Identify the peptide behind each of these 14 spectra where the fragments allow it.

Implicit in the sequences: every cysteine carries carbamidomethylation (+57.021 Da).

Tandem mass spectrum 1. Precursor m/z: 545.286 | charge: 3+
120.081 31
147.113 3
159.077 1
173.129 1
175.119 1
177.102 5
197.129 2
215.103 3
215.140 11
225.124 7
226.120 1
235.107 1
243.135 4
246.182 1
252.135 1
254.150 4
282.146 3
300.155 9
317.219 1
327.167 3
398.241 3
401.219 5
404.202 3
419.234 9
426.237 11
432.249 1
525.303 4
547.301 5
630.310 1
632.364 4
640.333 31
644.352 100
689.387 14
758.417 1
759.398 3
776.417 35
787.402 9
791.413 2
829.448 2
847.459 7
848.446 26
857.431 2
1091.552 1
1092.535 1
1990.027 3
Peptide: PTAGVVDFASGSLDAVK
Certainty: almost certain
Residues the ladder does not order: P1-G4, S12-L13
Explained peaks: 147.113 is y1, 246.182 is y2, 317.219 is y3, 432.249 is y4, 632.364 is y6, 689.387 is y7, 776.417 is y8, 847.459 is y9, 327.167 is b4, 426.237 is b5, 525.303 is b6, 640.333 is b7, 787.402 is b8, 759.398 is y8-NH3, 829.448 is y9-H2O, 1091.552 is y11-H2O, 1092.535 is y11-NH3, 252.135 is b3-H2O, 398.241 is a5, 159.077 is AS internal, 215.103 is VD internal, 300.155 is LDA internal, 120.081 is imm F

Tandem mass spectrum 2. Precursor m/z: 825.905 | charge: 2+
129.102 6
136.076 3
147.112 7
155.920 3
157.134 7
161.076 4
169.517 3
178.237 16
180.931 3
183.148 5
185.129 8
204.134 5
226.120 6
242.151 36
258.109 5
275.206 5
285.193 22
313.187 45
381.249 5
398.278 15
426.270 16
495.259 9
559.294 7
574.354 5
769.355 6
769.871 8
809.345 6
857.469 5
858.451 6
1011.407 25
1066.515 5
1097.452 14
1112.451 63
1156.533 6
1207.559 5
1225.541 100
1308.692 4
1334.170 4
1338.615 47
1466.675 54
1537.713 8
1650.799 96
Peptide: IAGAILTSDYEFGSGK, carrying a sodium ion in place of a proton (+21.982 Da) at an undetermined site
Certainty: highly likely
Protein: ATP synthase subunit gamma (LOC113503155, A0A7E5WKB5)
Explained peaks: 147.112 is y1, 204.134 is y2, 495.259 is y5, 809.345 is y7, 1011.407 is y9, 1112.451 is y10, 1225.541 is y11, 1338.615 is y12, 1466.675 is y14, 1537.713 is y15, 769.355 is y15++, 185.129 is b2, 242.151 is b3, 313.187 is b4, 426.270 is b5, 1156.533 is b11, 129.102 is y1-H2O, 157.134 is a2, 285.193 is a4, 398.278 is a5, 1650.799 is parent, 136.076 is imm Y

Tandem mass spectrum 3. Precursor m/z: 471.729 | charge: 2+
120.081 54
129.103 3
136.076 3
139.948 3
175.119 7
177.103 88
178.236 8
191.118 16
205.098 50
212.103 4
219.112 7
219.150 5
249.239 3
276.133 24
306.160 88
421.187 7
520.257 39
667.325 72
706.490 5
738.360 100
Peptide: GFAFVN(+0.98)MR
Certainty: almost certain
Residues the ladder does not order: G1-F2
Explained peaks: 175.119 is y1, 306.160 is y2, 421.187 is y3, 520.257 is y4, 667.325 is y5, 738.360 is y6, 205.098 is b2, 276.133 is b3, 177.103 is a2, 191.118 is FA-CO internal, 219.112 is FA internal, 120.081 is imm F

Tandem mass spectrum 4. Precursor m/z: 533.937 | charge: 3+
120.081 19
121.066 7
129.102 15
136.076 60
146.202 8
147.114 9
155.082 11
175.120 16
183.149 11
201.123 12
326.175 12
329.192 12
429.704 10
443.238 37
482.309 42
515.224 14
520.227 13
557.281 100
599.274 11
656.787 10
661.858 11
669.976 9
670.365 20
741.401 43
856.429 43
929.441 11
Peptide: GPGYASPLDALNNGPR with an M+1 precursor
Certainty: almost certain
Protein: Methanethiol oxidase (LOC113496966, A0A7E5VV14)
Residues the ladder does not order: G1-P2, G3-L8, G14-P15
Explained peaks: 175.120 is y1, 329.192 is y3, 443.238 is y4, 557.281 is y5, 670.365 is y6, 741.401 is y7, 856.429 is y8, 155.082 is b2, 929.441 is b10, 515.224 is b6-H2O, 326.175 is PLD internal, 136.076 is imm Y

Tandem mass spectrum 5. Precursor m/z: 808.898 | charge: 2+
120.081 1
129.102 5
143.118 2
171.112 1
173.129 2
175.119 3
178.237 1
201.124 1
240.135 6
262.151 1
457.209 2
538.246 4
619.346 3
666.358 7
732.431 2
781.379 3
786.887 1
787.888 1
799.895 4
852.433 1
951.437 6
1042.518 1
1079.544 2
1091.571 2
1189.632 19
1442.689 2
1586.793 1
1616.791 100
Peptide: SLSLDNIADTFGVSR with a sodium ion in place of a proton (+21.982 Da); the site is not settled
Certainty: highly likely
Explained peaks: 175.119 is y1, 262.151 is y2, 666.358 is y6, 781.379 is y7, 852.433 is y8, 1079.544 is y10, 201.124 is b2, 538.246 is b5, 951.437 is b9, 1442.689 is b14, 173.129 is a2, 799.895 is parent-H2O++, 1616.791 is parent, 120.081 is imm F

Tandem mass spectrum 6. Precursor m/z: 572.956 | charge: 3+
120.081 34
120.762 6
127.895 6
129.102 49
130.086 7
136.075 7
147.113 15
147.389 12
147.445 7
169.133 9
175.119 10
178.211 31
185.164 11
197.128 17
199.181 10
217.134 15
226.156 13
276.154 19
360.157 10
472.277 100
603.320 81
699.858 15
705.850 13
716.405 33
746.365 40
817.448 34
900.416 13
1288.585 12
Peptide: PKPFDEGETLMPVEK
Certainty: almost certain
Protein: U5 small nuclear ribonucleoprotein 200 kDa helicase (LOC113505650, A0A7E5WTU0)
Residues the ladder does not order: P1-K2, P3-E8, P12-V13
Explained peaks: 147.113 is y1, 276.154 is y2, 472.277 is y4, 603.320 is y5, 716.405 is y6, 817.448 is y7, 746.365 is y13++, 226.156 is b2, 900.416 is b8, 129.102 is y1-H2O, 130.086 is y1-NH3, 169.133 is PV-CO internal, 197.128 is PV internal, 360.157 is PFD internal, 120.081 is imm F

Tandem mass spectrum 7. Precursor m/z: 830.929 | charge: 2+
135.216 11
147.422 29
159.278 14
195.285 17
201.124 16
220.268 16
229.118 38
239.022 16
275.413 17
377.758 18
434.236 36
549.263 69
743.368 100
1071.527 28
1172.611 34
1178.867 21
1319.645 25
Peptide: EVIFTAEKPPN(+0.98)SATR
Certainty: almost certain
Protein: Staphylococcal nuclease domain-containing protein 1 (LOC113498757, A0A7E5W287)
Residues the ladder does not order: E1-V2, I3-K8, S12-R15
Explained peaks: 434.236 is y4, 549.263 is y5, 743.368 is y7, 229.118 is b2, 201.124 is a2

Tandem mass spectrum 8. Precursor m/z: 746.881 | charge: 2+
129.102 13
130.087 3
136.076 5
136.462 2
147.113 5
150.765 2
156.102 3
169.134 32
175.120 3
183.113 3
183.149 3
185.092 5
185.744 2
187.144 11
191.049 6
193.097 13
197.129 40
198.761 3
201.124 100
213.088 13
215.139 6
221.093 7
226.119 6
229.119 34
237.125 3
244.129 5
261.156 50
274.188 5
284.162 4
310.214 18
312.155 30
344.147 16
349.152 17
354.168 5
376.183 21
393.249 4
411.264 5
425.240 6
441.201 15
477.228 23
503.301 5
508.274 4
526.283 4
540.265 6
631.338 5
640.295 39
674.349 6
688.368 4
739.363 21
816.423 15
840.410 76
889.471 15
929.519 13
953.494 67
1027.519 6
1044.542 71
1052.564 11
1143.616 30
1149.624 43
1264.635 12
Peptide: DIDPVITVYTN(+0.98)NK
Certainty: almost certain
Residues the ladder does not order: D1-I2
Explained peaks: 147.113 is y1, 261.156 is y2, 376.183 is y3, 477.228 is y4, 640.295 is y5, 739.363 is y6, 840.410 is y7, 953.494 is y8, 1052.564 is y9, 1149.624 is y10, 1264.635 is y11, 229.119 is b2, 344.147 is b3, 441.201 is b4, 540.265 is b5, 129.102 is y1-H2O, 130.087 is y1-NH3, 244.129 is y2-NH3, 201.124 is a2, 169.134 is PV-CO internal, 185.092 is DP-CO internal, 187.144 is IT-CO internal, 197.129 is PV internal, 213.088 is DP internal, 215.139 is IT internal, 310.214 is PVI internal, 312.155 is DPV internal, 425.240 is IDPV internal, 136.076 is imm Y

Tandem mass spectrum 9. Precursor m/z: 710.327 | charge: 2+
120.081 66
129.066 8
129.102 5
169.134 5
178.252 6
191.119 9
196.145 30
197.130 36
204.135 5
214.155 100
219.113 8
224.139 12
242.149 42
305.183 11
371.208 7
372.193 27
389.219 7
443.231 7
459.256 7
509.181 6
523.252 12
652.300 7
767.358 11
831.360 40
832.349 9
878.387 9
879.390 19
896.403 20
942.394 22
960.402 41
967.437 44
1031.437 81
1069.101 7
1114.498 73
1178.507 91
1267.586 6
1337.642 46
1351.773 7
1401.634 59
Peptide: QIFAEYEAM(+31.99)TGK
Certainty: highly likely
Protein: Annexin (LOC113499683, A0A7E5W5V9)
Residues the ladder does not order: Q1-I2, Y6-M9, G11-K12
Explained peaks: 204.135 is y2, 305.183 is y3, 831.360 is y7, 960.402 is y8, 1031.437 is y9, 1178.507 is y10, 242.149 is b2, 389.219 is b3, 129.102 is y1-H2O, 942.394 is y8-H2O, 224.139 is b2-H2O, 371.208 is b3-H2O, 372.193 is b3-NH3, 443.231 is b4-NH3, 214.155 is a2, 191.119 is FA-CO internal, 219.113 is FA internal, 120.081 is imm F

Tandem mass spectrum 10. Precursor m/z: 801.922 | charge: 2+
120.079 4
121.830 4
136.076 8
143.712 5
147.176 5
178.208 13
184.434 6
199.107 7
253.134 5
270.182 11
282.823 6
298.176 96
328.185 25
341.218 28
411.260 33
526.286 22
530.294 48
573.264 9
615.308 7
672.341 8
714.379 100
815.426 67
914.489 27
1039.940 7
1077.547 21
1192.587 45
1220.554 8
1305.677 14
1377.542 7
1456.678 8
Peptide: (+27.99)-VAVLDYVTPSPQGTK
Certainty: highly likely
Residues the ladder does not order: V1-A2, P9-S10, P11-K15
Explained peaks: 530.294 is y5, 714.379 is y7, 815.426 is y8, 914.489 is y9, 1077.547 is y10, 1192.587 is y11, 1305.677 is y12, 199.107 is b2, 298.176 is b3, 411.260 is b4, 526.286 is b5, 270.182 is a3, 328.185 is VLD internal, 136.076 is imm Y

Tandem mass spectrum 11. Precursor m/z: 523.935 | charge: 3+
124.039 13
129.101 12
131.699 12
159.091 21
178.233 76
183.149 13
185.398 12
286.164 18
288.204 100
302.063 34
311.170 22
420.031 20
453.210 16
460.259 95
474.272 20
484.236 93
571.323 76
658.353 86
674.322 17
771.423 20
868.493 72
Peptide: GM(+15.99)WPAAAPLSPADIR with an M+1 precursor
Certainty: about even
Not ruled out: GMW(+15.99)PAAAPLSPADIR with an M+1 precursor (less likely)
Protein: Nicastrin (LOC113492661, A0A7E5VCS3)
Explained peaks, assuming the first: 288.204 is y2, 474.272 is y4, 571.323 is y5, 286.164 is y5++, 658.353 is y6, 868.493 is y8, 311.170 is PAAA internal, 159.091 is imm W

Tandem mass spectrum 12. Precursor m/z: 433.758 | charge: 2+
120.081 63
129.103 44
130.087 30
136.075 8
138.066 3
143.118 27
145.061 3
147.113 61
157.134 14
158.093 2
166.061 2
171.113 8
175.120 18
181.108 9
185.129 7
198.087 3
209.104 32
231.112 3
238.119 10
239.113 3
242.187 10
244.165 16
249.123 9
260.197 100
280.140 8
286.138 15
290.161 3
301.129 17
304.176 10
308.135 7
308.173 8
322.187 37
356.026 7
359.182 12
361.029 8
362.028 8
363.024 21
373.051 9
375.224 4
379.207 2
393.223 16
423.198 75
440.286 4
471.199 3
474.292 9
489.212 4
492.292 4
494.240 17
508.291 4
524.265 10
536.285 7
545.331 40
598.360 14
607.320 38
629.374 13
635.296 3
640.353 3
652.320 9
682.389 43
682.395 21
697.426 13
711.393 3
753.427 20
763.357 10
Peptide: LAHAVDLK
Certainty: almost certain
Protein: Eukaryotic translation initiation factor 4 gamma 2 (LOC113508571, A0A7E5X4D0)
Residues the ladder does not order: none
Explained peaks: 147.113 is y1, 260.197 is y2, 375.224 is y3, 474.292 is y4, 545.331 is y5, 682.389 is y6, 753.427 is y7, 185.129 is b2, 322.187 is b3, 393.223 is b4, 492.292 is b5, 607.320 is b6, 129.103 is y1-H2O, 130.087 is y1-NH3, 242.187 is y2-H2O, 304.176 is b3-H2O, 157.134 is a2, 143.118 is AV-CO internal, 171.113 is AV internal, 181.108 is AH-CO internal, 209.104 is AH internal, 280.140 is AHA internal, 286.138 is AVD internal, 308.173 is HAV internal, 379.207 is AHAV internal, 423.198 is HAVD internal

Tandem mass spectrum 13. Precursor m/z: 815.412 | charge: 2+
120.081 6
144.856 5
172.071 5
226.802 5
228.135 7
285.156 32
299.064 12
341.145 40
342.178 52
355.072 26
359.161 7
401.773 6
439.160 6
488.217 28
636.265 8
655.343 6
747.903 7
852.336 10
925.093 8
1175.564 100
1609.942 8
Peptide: (+43.01)-AGLGLPLLSEDQDMK
Certainty: about even
Explained peaks: 636.265 is y5, 852.336 is y7, 1175.564 is y10, 172.071 is b2, 285.156 is b3, 342.178 is b4, 228.135 is GLG internal

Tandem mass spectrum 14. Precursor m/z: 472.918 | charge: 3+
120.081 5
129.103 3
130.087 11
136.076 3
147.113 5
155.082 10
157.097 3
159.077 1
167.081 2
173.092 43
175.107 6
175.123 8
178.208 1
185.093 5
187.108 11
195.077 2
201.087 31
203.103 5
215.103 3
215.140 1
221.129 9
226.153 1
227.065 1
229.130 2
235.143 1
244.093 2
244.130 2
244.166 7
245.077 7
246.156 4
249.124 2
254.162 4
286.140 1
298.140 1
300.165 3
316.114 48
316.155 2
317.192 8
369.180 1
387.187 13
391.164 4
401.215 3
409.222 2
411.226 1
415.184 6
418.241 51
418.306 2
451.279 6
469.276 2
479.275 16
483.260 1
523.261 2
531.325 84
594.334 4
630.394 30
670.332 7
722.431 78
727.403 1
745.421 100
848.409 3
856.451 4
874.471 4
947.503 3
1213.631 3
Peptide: TTTFQDPRPGAPK with an M+1 precursor
Certainty: highly likely
Residues the ladder does not order: T3-F4, Q5-D6, P7-R8, P9-A11
Explained peaks: 147.113 is y1, 244.166 is y2, 469.276 is y5, 235.143 is y5++, 722.431 is y7, 483.260 is y9++, 1213.631 is y11, 203.103 is b2, 129.103 is y1-H2O, 130.087 is y1-NH3, 226.153 is y2-H2O, 947.503 is y9-H2O, 185.093 is b2-H2O, 286.140 is b3-H2O, 175.107 is a2, 120.081 is imm F

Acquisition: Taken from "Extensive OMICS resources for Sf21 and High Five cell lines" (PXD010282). Organisms in this study: Spodoptera frugiperda and Trichoplusia ni. The peptides come from proteins digested with trypsin. These are deconvoluted peaks, so an ion of higher charge, the precursor included, can appear at its 1+ m/z.